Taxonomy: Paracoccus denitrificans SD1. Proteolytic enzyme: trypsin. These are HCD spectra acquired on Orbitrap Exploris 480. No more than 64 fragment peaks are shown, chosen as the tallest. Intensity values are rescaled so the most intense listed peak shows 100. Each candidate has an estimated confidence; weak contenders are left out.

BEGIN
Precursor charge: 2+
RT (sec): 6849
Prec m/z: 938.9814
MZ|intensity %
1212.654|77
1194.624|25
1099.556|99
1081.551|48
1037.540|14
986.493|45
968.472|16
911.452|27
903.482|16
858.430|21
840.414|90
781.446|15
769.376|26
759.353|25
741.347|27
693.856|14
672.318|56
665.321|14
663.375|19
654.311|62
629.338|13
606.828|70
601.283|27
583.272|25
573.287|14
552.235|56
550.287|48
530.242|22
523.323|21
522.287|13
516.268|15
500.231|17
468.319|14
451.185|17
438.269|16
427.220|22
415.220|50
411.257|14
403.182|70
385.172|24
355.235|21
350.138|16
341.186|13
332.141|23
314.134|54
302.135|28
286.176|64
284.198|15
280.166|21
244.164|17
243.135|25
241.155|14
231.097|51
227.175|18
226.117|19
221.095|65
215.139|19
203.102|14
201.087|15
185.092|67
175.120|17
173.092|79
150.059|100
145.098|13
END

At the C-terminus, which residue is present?
M, methionine.

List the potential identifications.
* TALEDAASVAGLLITTEAM, probability 0.99

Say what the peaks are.
- 145.10: a2
- 150.06: y1
- 173.09: b2
- 185.09: internal TT-H2O
- 201.09: internal EA
- 203.10: internal TT
- 215.14: internal IT
- 221.10: y2
- 227.18: internal LL
- 231.10: internal TE
- 243.14: internal LE
- 284.20: internal GLL
- 286.18: b3
- 302.14: internal TEA
- 350.14: y3
- 355.24: internal AGLL
- 403.18: internal TTEA
- 415.22: b4
- 451.19: y4
- 530.24: b5
- 552.24: y5
- 573.29: a6
- 583.27: b6-H2O
- 601.28: b6
- 654.31: b7-H2O
- 665.32: y6
- 672.32: b7
- 741.35: b8-H2O
- 759.35: b8
- 840.41: b9-H2O
- 858.43: b9
- 911.45: b10-H2O
- 968.47: b11-H2O
- 986.49: b11
- 1081.55: b12-H2O
- 1099.56: b12
- 1194.62: b13-H2O
- 1212.65: b13

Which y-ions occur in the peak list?
y1, y2, y3, y4, y5 and y6.